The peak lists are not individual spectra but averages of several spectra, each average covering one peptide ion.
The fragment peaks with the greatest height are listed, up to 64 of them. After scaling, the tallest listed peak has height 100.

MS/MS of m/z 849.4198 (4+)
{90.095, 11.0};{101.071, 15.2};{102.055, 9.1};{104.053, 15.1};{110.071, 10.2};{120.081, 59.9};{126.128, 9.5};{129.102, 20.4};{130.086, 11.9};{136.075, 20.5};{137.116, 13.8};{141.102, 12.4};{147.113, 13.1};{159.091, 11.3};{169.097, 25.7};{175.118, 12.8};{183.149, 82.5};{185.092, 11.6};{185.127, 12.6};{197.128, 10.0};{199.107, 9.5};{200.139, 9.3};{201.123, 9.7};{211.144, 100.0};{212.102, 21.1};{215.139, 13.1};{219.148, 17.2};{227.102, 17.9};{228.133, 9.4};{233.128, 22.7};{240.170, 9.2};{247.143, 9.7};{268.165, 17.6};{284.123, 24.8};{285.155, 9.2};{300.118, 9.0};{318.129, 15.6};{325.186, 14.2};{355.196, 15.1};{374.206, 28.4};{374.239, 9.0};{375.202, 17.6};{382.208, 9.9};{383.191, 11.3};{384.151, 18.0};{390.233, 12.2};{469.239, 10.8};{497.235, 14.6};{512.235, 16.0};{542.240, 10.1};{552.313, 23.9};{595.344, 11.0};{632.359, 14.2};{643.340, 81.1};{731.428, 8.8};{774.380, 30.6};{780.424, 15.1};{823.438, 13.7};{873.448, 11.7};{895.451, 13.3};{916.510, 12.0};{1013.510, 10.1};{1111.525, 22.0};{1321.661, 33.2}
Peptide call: PQFYFR(+10.01)TTDVTGTIELPEGVEMVMPGDNIK 60% or anything else 40%
What each peak is: 147.113: y1, 374.239: y3, 643.340: y6, 774.380: y7, 873.448: y8, 129.102: y1-H2O, 130.086: y1-NH3, 284.123: internal PEG, 300.118: internal TTD-H2O, 318.129: internal TTD, 383.191: internal PEGV, 384.151: internal PGDN, 497.235: internal PGDNI, 512.235: internal PEGVE, 101.071: Imm-Q, 102.055: Imm-E, 104.053: Imm-M, 120.081: Imm-F, 136.075: Imm-Y

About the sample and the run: Sample: Escherichia coli. Fragmented by HCD.